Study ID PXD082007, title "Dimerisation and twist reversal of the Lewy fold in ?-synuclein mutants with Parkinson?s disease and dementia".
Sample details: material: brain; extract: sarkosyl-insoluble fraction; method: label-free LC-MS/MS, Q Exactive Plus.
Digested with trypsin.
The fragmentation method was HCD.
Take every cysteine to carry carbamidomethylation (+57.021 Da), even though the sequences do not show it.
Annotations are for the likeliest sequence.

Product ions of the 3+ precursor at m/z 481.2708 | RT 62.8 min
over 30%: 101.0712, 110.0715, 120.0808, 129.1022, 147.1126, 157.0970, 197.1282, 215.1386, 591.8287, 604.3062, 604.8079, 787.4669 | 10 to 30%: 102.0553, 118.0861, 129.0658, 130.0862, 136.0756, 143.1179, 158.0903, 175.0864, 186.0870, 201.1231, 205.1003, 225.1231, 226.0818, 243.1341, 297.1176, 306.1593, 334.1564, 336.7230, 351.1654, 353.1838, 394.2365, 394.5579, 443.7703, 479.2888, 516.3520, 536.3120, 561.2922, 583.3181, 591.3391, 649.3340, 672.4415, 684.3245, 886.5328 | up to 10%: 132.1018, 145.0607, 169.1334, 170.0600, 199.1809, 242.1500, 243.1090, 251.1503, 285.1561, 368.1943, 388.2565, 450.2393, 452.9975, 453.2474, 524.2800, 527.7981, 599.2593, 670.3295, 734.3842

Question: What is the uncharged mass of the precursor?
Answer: Result 1440.791 Da; calc: (m/z − 1.00728) × 3.

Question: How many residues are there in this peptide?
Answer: It has 13 residues.

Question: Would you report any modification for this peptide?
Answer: Yes. Modification(s): deamidation on N7.

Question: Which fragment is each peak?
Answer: 215.14 -> a2 | 129.10 -> y1-H2O | 591.83 -> y11-NH3++ | 101.07 -> immonium Q | 787.47 -> y7 | 147.11 -> y1 | 536.31 -> y10++ | 130.09 -> y1-NH3 | 394.24 -> y7++ | 672.44 -> y6 | 479.29 -> y9++ | 336.72 -> y6++ | 225.12 -> b2-H2O | 243.13 -> b2 | 102.06 -> a1 | 886.53 -> y8 | 443.77 -> y8++ | 353.18 -> b3-H2O | 516.35 -> y4 | 527.80 -> y10-NH3++ | 285.16 -> int(NAV) | 388.26 -> y3

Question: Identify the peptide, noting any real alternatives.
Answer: EIQNAVN[+0.9840]GVKQIK (confidence 0.99)

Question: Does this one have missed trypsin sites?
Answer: The count is 1, after K10.

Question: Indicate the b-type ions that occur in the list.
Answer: b2.

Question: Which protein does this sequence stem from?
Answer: Clusterin (CLU, P10909), residues 45 to 57.

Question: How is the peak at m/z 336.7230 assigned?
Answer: You are looking at y6++ at m/z 336.7230, which corresponds to the last 6 residues (GVKQIK), charge 2+.